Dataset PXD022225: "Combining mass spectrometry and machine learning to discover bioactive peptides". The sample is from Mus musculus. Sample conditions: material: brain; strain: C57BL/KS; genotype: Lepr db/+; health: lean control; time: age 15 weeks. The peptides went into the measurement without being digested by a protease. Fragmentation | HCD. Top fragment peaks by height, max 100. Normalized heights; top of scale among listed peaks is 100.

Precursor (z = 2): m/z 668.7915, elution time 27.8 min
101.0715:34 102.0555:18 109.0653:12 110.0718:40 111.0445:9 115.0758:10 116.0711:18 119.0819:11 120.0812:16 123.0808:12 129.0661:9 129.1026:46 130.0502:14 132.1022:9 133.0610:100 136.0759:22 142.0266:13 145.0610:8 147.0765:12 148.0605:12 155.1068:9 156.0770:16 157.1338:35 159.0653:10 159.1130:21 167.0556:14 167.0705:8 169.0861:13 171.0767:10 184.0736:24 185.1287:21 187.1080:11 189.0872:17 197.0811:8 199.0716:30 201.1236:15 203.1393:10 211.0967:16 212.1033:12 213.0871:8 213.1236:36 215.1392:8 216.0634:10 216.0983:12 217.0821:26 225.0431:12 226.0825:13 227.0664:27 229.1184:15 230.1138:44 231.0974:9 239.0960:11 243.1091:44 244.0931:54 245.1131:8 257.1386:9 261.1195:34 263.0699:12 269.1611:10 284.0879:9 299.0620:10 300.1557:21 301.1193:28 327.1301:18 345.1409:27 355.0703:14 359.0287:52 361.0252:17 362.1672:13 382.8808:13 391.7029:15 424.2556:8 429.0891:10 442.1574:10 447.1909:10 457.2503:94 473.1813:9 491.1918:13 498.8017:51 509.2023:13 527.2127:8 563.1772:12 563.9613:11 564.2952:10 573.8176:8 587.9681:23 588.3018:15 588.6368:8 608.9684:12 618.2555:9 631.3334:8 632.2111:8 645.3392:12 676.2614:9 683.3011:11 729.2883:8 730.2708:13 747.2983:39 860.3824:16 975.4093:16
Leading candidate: ALDM(ox)GNEIDTQN [high]
Calculated mass: 1335.5613 Da | Error: +5.4 ppm | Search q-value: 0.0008 | Protein match: Synaptosomal-associated protein 25 (Snap25, P60879) | Species: Mus musculus
Fragment matches:
101.0715	imm Q
102.0555	imm E
133.0610	y(1)
157.1338	a(2)
185.1287	b(2)
243.1091	y(2)-H2O
244.0931	y(2)-NH3
261.1195	y(2)
300.1557	b(3)
345.1409	y(3)-NH3
362.1672	y(3)
447.1909	b(4)
618.2555	b(6)
683.3011	b(7)-CH4SO
729.2883	b(7)-H2O
730.2708	b(7)-NH3
747.2983	b(7)
860.3824	b(8)
975.4093	b(9)